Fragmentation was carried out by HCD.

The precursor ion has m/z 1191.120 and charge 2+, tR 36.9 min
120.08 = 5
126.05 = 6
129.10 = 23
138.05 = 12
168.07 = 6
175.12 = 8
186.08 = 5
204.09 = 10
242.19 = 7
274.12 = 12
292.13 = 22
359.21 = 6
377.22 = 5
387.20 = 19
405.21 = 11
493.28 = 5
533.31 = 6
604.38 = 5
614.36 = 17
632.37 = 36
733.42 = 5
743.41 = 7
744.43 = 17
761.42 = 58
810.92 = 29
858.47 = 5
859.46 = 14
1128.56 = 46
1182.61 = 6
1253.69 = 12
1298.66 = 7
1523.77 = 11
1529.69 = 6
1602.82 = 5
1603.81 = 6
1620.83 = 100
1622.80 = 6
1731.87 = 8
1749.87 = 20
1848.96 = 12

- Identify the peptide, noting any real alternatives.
  GFSLKVEPPQGIPGDDTALNGIR
Match probability: 0.90
Competing matches: none in contention

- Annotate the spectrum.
  175.12 = y1; 744.43 = y7; 859.46 = y8; 1128.56 = y11; 1298.66 = y13; 1523.77 = y15; 1620.83 = y16; 810.92 = y16^2+; 1749.87 = y17; 1848.96 = y18; 292.13 = b3; 405.21 = b4; 533.31 = b5; 632.37 = b6; 761.42 = b7; 858.47 = b8; 1253.69 = b12; 1602.82 = y16-18; 1603.81 = y16-17; 1731.87 = y17-18; 274.12 = b3-18; 387.20 = b4-18; 614.36 = b6-18; 743.41 = b7-18; 377.22 = a4; 604.38 = a6; 733.42 = a7; 1182.61 = p-17^2+; 242.19 = internal LK; 493.28 = internal PPQGI; 120.08 = imm. F

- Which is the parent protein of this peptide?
  Vitelline membrane outer layer protein 1 homolog (VMO1, Q7Z5L0), residues 61 to 83.

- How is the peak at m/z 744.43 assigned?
  What appears at m/z 744.43 is y7, namely the last 7 residues (TALNGIR), charge 1+.

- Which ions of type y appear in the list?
  y1, y7, y8, y11, y13, y15, y16, y17 and y18.